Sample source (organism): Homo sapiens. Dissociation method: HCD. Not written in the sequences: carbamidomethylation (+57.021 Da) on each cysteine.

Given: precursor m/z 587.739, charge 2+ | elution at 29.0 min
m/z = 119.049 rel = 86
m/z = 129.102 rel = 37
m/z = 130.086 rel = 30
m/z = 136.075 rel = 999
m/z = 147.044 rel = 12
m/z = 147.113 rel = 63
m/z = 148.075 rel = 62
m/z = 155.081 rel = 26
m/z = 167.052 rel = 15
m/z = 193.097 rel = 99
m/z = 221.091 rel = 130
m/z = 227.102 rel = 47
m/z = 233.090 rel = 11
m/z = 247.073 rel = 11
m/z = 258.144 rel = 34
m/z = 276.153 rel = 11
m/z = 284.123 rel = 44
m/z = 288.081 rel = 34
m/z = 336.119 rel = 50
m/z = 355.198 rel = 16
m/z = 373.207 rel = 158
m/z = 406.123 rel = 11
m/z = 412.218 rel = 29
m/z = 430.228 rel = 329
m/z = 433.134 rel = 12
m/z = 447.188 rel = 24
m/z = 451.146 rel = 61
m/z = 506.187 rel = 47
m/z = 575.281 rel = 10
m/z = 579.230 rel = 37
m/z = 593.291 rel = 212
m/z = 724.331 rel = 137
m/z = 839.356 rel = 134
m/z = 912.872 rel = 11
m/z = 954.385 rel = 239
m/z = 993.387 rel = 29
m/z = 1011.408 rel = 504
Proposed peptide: YGDDMYGPEK
P(correct): 99%
Monoisotopic mass: 1173.4648 Da
Intensity explained: 93%
Bonds covered: 9 of 9
Source protein: THUMP domain-containing protein 1 (THUMPD1, Q9NXG2)
Location: 68-77
Neutral mass: 1173.463 Da
Annotated peaks: 136.075 -> immonium Y; 1011.408 -> y9; 430.228 -> y4; 954.385 -> y8; 593.291 -> y5; 373.207 -> y3; 724.331 -> y6; 839.356 -> y7; 221.091 -> b2; 193.097 -> a2; 147.113 -> y1; 451.146 -> b4; 336.119 -> b3; 227.102 -> internal PE; 284.123 -> internal GPE; 129.102 -> y1-H2O; 579.230 -> prec-NH3 2+; 288.081 -> internal GDD; 258.144 -> y2-H2O; 130.086 -> y1-NH3; 412.218 -> y4-H2O; 993.387 -> y9-H2O; 155.081 -> internal GP; 447.188 -> internal YGPE; 355.198 -> y3-H2O; 433.134 -> b4-H2O; 247.073 -> internal DM; 276.153 -> y2; 575.281 -> y5-H2O